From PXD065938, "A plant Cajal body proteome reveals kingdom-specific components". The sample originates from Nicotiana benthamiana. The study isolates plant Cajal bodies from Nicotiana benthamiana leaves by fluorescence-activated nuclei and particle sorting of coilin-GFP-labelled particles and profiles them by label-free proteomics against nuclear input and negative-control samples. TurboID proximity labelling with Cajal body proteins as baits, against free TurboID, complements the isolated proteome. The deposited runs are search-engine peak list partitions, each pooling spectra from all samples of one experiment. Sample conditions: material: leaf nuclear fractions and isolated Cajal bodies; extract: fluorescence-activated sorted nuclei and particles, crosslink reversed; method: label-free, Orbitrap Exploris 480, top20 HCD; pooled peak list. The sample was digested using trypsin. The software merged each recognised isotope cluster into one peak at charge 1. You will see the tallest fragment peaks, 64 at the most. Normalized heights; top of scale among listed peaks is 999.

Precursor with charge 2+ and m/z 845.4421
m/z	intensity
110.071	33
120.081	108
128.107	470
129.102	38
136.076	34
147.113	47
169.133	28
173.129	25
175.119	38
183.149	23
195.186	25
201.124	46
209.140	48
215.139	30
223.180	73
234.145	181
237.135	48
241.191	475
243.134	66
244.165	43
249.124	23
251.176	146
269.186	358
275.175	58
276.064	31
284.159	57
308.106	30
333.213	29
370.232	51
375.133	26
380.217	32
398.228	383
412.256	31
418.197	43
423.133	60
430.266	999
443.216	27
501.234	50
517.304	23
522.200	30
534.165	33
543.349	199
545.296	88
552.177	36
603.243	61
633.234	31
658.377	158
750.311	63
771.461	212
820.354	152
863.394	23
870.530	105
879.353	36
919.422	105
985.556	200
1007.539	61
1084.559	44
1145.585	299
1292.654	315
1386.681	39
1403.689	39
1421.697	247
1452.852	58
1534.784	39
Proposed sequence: (+42.01)-LLEFC(+57.02)DVLDIPVSK
How sure: probable, 85%
Lower-ranked matches: something unlisted (outside chance, 15%)
Chemical formula: C77H124N16O24S
Calculated monoisotopic mass: 1688.8695 Da
Intensity explained: 84%
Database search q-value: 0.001
Observed mass: 1688.870 Da
Stretches of unproven order: none
Peaks accounted for: 147.113 = y1, 234.145 = y2, 333.213 = y3, 430.266 = y4, 543.349 = y5, 658.377 = y6, 771.461 = y7, 870.530 = y8, 985.556 = y9, 1145.585 = y10, 1292.654 = y11, 1421.697 = y12, 1534.784 = y13, 269.186 = b2, 398.228 = b3, 545.296 = b4, 820.354 = b6, 919.422 = b7, 129.102 = y1-H2O, 412.256 = y4-H2O, 1403.689 = y12-H2O, 251.176 = b2-H2O, 380.217 = b3-H2O, 128.107 = a1, 241.191 = a2, 370.232 = a3, 517.304 = a4, 215.139 = int LE-CO, 243.134 = int LE, 276.064 = int C(+57.02)D, 284.159 = int PVS, 308.106 = int FC(+57.02), 375.133 = int C(+57.02)DV, 423.133 = int FC(+57.02)D, 443.216 = int DVLD, 522.200 = int FC(+57.02)DV, 552.177 = int EFC(+57.02)D, 120.081 = Imm-F